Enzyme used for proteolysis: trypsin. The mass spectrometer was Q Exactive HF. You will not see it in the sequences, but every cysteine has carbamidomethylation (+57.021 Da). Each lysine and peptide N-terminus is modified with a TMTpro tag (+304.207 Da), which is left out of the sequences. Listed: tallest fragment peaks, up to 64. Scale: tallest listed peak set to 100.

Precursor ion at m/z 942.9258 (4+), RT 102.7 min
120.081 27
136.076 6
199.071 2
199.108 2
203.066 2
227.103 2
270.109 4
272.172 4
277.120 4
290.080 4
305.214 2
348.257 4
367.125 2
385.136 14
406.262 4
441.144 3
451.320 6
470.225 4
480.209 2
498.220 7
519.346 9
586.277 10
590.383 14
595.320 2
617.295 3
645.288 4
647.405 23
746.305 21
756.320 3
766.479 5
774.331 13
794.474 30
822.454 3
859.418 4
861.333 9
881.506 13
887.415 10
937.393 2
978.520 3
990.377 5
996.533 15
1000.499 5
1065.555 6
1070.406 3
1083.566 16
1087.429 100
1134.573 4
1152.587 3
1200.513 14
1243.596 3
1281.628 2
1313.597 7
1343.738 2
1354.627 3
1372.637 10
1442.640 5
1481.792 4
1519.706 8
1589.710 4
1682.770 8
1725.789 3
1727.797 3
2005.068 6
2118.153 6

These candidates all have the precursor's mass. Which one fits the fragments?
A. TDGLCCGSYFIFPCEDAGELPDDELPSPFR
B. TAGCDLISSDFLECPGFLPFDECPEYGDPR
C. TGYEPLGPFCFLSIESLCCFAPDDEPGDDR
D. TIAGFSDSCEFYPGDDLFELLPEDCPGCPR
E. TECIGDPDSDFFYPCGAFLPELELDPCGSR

The answer is D.

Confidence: 99%
Peak assignments:
120.081: Imm-F
136.076: Imm-Y
199.108: int. PE-CO
203.066: int. SD
227.103: int. PE
270.109: int. PGD
272.172: y2
277.120: int. EF
290.080: int. CE
305.214: intact tag
385.136: int. PGDD
406.262: b1
498.220: int. PGDDL
519.346: b2
586.277: y5
590.383: b3
645.288: int. PGDDLF
647.405: b4
746.305: y6
766.479: a5
794.474: b5
861.333: y7
881.506: b6
978.520: b7-H2O
990.377: y8
996.533: b7
1065.555: b8-H2O
1070.406: y9-NH3
1083.566: b8
1087.429: y9
1200.513: y10
1243.596: b9
1313.597: y11
1354.627: b10-H2O
1372.637: b10
1442.640: y12
1519.706: b11
1589.710: y13
1682.770: b12